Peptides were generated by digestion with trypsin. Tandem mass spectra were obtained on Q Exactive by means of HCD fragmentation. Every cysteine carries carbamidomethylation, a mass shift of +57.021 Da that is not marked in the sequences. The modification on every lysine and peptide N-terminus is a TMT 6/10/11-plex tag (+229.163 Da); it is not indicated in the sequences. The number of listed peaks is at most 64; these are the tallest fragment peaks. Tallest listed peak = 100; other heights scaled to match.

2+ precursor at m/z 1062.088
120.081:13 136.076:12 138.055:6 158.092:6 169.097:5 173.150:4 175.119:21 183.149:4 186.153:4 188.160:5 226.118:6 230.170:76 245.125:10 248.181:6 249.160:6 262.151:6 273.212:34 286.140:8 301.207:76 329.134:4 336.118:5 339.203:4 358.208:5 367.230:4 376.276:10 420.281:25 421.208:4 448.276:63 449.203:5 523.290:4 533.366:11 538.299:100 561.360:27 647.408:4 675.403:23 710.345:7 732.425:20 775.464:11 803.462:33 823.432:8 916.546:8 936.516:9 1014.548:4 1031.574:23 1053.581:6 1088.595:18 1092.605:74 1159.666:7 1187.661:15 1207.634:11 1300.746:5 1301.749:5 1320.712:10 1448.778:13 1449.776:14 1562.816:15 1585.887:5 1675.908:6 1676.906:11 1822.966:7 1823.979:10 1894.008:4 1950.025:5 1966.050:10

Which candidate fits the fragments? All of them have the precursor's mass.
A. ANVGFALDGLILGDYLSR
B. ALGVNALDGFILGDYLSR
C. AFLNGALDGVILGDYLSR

C, that is, AFLNGALDGVILGDYLSR.

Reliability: 99%
Marked peaks: F immonium (120.081) | Y immonium (136.076) | y1-NH3 (158.092) | y1 (175.119) | whole tag (230.170) | y2-NH3 (245.125) | y2 (262.151) | a1 (273.212) | LDG internal (286.140) | b1 (301.207) | GDY internal (336.118) | y3-NH3 (358.208) | a2 (420.281) | b2 (448.276) | LGDY internal (449.203) | a3 (533.366) | y4 (538.299) | b3 (561.360) | a4 (647.408) | b4 (675.403) | y6 (710.345) | b5 (732.425) | a6 (775.464) | b6 (803.462) | y7 (823.432) | b7 (916.546) | y8 (936.516) | b8-NH3 (1014.548) | b8 (1031.574) | p-NH3²⁺ (1053.581) | b9 (1088.595) | y10 (1092.605) | a10 (1159.666) | b10 (1187.661) | y11 (1207.634) | b11 (1300.746) | b11 M+1 (1301.749) | y12 (1320.712) | y14 (1448.778) | y14 M+1 (1449.776) | y15 (1562.816) | b14 (1585.887) | y16 (1675.908) | y16 M+1 (1676.906) | y17 (1822.966) | y17 M+1 (1823.979)